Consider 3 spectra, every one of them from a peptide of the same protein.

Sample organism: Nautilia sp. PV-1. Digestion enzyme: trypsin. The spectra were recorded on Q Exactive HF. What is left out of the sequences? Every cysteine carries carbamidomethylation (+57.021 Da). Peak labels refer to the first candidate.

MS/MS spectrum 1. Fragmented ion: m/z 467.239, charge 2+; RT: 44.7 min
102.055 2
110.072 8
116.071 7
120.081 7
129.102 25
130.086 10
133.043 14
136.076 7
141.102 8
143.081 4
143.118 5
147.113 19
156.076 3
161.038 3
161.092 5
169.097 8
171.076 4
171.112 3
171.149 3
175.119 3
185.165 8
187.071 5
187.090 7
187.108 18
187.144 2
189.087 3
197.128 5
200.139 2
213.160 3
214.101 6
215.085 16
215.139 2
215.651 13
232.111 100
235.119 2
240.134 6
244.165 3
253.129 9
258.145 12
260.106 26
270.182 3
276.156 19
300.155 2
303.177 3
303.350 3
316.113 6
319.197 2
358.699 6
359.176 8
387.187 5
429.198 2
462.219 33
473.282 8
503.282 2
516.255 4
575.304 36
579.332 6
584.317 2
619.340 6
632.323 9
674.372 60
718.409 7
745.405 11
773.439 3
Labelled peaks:
232.111  a2
674.372  y6
575.304  y5
462.219  y4
260.106  b2
129.102  y1-H2O
147.113  y1
276.156  y2
133.043  a1
258.145  y2-H2O
130.086  y1-NH3
359.176  b3
185.165  int VI-CO
316.113  int GEE
387.187  y3-H2O
187.071  int GE
143.118  int IG-CO
270.182  int VIG
213.160  int VI
773.439  y7
171.112  int IG
300.155  int IGE
102.055  imm E
429.198  int IGEE
Proposed peptides:
- CVVIGEEK [near certain, 99%]

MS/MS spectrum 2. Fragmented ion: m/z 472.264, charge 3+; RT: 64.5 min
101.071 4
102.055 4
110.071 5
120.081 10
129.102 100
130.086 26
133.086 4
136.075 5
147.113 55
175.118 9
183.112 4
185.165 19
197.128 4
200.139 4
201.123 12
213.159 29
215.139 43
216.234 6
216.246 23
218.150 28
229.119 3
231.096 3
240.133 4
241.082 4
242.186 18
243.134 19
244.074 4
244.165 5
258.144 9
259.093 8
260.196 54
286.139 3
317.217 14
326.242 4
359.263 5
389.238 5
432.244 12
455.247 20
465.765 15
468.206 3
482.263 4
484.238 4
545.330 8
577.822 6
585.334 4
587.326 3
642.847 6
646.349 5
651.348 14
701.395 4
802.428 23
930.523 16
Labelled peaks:
129.102  y1-H2O
147.113  y1
215.139  a2
218.150  y2
130.086  y1-NH3
802.428  y7
243.134  b2
242.186  int LK
930.523  y8
465.765  y8(2+)
317.217  y3
651.348  y11(2+)
432.244  y4
201.123  y2-NH3
258.144  int KE
545.330  y5
259.093  int EE
577.822  y10-H2O(2+)
102.055  imm E
240.133  int KE-H2O
200.139  y2-H2O
241.082  int EE-H2O
101.071  imm Q
231.096  int EE-CO
229.119  int ID
286.139  int DVA
Proposed peptides:
- IEELKEQIDVAK [near certain, 99%]

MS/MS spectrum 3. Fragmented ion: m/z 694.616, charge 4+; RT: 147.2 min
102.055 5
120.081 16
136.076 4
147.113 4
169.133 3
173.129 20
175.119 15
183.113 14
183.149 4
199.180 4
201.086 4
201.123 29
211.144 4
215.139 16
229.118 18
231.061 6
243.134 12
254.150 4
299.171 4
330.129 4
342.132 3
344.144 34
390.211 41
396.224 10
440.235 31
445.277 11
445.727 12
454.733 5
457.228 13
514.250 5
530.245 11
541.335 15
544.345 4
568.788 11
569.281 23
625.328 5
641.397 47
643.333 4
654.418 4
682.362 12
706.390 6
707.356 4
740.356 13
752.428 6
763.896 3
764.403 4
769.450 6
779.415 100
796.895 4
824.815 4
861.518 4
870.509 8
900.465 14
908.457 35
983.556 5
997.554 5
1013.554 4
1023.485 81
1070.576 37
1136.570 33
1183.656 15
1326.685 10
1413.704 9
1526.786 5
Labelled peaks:
779.415  y7
1023.485  y9
390.211  y7(2+)
1070.576  b10
908.457  y8
344.144  int IDD
1136.570  y10
440.235  y4
201.123  b2
569.281  y5
173.129  a2
229.118  int ID
215.139  int EL-CO
1183.656  b11
175.119  y1
183.113  b2-H2O
900.465  b8
740.356  y13(2+)
457.228  int LIDD
682.362  y6
445.727  y8-H2O(2+)
243.134  int EL
568.788  y10(2+)
530.245  b5
231.061  int DD
706.390  b13(2+)
102.055  imm E
454.733  y8(2+)
1526.786  b14
625.328  y11(2+)
330.129  int AEE
643.333  b6
796.895  y14(2+)
764.403  b14(2+) 13C
211.144  int PL
183.149  int PL-CO
254.150  b3-H2O
1013.554  b9
201.086  int AE
763.896  b14(2+)
Proposed peptides:
- ISAEELKELGLIDDIIDEPLEGAHR [near certain, 99%]

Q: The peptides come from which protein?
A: Acetyl-coenzyme A carboxylase carboxyl transferase subunit alpha (accA, B9L7W0, Nautilia profundicola).

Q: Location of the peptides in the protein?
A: IEELKEQIDVAK (10-21), CVVIGEEK (102-109), ISAEELKELGLIDDIIDEPLEGAHR (242-266).

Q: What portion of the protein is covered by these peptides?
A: 45 of 311 residues; coverage 14%.